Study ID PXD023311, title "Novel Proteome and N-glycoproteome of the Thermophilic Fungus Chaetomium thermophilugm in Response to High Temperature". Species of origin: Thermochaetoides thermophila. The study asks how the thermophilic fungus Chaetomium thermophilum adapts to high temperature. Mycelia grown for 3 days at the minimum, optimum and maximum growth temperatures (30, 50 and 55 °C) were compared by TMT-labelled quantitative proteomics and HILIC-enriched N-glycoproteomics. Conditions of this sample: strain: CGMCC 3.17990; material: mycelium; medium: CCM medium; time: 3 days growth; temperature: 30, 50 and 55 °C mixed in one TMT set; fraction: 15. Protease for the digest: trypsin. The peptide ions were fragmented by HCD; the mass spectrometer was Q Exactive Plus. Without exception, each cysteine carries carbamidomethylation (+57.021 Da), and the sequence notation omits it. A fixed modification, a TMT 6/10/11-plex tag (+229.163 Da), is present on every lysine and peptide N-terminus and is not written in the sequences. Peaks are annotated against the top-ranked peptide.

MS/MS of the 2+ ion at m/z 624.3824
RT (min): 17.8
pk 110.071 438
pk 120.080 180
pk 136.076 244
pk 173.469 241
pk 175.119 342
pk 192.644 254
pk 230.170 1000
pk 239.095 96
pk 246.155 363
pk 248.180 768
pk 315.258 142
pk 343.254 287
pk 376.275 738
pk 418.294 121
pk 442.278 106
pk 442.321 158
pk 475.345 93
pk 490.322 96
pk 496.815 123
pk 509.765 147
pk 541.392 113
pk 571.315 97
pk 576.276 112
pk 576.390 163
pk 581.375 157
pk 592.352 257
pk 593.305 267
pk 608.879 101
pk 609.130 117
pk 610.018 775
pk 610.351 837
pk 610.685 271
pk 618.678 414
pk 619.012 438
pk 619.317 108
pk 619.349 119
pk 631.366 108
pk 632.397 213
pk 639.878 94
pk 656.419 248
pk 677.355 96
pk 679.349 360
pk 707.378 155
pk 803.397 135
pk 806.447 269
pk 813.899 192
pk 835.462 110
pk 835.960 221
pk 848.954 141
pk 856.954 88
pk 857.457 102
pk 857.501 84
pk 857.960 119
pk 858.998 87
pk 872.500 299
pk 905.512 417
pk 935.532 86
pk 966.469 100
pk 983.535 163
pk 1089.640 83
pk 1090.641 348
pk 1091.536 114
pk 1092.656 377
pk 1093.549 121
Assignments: y1 at 376.275 | y3 at 592.352 | y4 at 707.378 | y5 at 806.447 | y6 at 905.512 | b1 at 343.254 | b2 at 442.321 | b3 at 541.392 | b4 at 656.419 | b6 at 872.500 | a1 at 315.258 | intact tag at 230.170
Best hit: IVVDTDK (98%)
PTMs: only the fixed ones; Calculated monoisotopic mass: 1246.7538 Da; Share of listed intensity explained: 27%; Cleavages seen: 5 of 6; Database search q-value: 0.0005; From protein: Putative rho guanyl-nucleotide exchange factor (CTHT_0036870, G0S7M6); Protein positions: 693-699; Species: Chaetomium thermophilum; Precursor neutral mass: 1246.750 Da